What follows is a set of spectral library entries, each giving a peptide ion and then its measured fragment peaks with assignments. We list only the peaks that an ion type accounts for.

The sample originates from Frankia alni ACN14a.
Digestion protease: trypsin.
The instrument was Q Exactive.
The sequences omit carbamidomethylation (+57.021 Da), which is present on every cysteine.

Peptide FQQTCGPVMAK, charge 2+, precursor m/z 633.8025
101.071 9 [immonium Q]
120.081 100 [immonium F]
129.102 17 [y1-H2O]
130.087 8 [y1-NH3]
147.113 20 [y1]
218.150 16 [y2]
259.108 19 [b2-NH3]
276.134 41 [b2]
349.191 18 [y3]
487.233 9 [b4-H2O]
545.311 12 [y5]
551.258 6 [y10-H2O^2+]
602.334 18 [y6]
863.410 26 [y8]
973.459 7 [y9-H2O]
974.445 23 [y9-NH3]
991.470 20 [y9]
Match probability: 99%

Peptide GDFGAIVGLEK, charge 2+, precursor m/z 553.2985
86.097 93 [immonium L/I]
120.081 100 [immonium F]
129.103 12 [y1-H2O]
130.086 6 [y1-NH3]
147.113 17 [y1]
173.056 6 [b2]
205.097 12 [internal-FG]
243.134 7 [internal-LE]
258.145 8 [y2-H2O]
276.133 6 [internal-FGA]
446.261 20 [y4]
448.184 5 [b5]
658.414 18 [y6]
729.451 13 [y7]
786.473 31 [y8]
Match probability: 99%

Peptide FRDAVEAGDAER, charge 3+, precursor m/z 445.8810
102.055 41 [immonium E]
120.081 8 [immonium F]
129.066 9 [internal-AG]
173.056 7 [internal-GD]
173.092 9 [internal-EA-CO]
175.119 41 [y1]
183.077 9 [internal-EA-H2O]
201.088 9 [internal-EA]
244.092 8 [internal-AGD]
304.160 13 [y2]
375.199 79 [y3]
419.204 21 [b3]
462.247 16 [a4]
490.236 93 [b4]
529.235 7 [y5-H2O]
547.247 100 [y5]
561.315 37 [a5]
589.309 62 [b5]
618.284 64 [y6]
690.355 18 [a6]
718.352 60 [b6]
729.315 19 [y7-H2O]
747.326 20 [y7]
Match probability: 99%